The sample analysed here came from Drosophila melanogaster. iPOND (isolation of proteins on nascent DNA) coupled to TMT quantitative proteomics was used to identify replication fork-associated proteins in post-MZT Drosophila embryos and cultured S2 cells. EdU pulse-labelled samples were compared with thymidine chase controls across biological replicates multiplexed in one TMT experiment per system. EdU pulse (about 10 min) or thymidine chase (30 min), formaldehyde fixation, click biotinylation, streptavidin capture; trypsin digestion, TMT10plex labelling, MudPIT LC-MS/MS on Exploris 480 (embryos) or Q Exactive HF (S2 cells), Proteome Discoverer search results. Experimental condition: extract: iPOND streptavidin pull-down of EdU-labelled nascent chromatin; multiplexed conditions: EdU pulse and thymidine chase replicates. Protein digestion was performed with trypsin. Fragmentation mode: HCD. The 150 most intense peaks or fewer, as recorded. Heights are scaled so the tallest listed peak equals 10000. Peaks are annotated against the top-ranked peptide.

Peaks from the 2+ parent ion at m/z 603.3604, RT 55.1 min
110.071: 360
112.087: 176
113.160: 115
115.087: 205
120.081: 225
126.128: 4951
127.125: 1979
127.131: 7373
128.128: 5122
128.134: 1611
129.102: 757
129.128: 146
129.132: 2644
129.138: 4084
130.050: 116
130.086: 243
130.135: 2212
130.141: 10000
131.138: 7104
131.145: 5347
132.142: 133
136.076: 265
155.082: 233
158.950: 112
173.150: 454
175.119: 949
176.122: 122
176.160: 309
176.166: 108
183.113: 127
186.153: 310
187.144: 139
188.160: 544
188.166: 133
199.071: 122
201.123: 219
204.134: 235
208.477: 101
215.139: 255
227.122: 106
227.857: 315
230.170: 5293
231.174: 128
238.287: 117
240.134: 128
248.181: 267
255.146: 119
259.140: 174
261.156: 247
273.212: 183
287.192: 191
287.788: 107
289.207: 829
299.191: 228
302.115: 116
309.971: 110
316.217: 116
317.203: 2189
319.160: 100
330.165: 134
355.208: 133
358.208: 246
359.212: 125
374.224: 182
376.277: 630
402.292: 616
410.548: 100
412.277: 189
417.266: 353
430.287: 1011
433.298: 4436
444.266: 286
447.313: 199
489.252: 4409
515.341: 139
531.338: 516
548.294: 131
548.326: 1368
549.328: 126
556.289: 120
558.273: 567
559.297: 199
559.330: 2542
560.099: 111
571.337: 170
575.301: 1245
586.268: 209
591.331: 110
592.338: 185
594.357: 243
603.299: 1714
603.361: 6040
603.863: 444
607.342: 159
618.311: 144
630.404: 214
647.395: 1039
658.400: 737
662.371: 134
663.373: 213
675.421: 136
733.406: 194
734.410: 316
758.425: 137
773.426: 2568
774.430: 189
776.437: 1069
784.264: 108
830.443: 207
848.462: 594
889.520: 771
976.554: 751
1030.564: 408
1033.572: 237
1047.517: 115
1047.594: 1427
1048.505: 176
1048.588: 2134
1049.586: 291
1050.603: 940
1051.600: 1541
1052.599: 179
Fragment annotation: y1 376.277; y2 433.298; y3 548.326; y4 647.395; y5 776.437; y6 889.520; b1 317.203; b2 430.287; b3 559.330; b4 658.400; b5 773.426; b6 830.443; y5-H2O 758.425; b2-H2O 412.277; a1 289.207; a2 402.292; a3 531.338; a4 630.404; parent-H2O²⁺ 594.357; parent²⁺ 603.361; intact tag 230.170; reporter 126.128; reporter 127.125; reporter 127.131; reporter 128.128; reporter 128.134; reporter 129.128; reporter 129.132; reporter 129.138; reporter 130.135; reporter 130.141; reporter 131.138; reporter 131.145; reporter iso1 132.142; intact tag iso1 231.174; y3 iso1 549.328; parent²⁺ iso1 603.863; b5 iso1 774.430
Interpretation: (tmt)-SIEVDGK(tmt)
Reliability: 99%
Molecular formula: C47[13C]8H94N10[15N]2O17
Calculated monoisotopic mass: 1204.7069 Da
Mass error: -0.5 ppm
Intensity explained: 74%
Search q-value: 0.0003
Neutral mass: 1204.706 Da
Order not fixed by the main ion series: none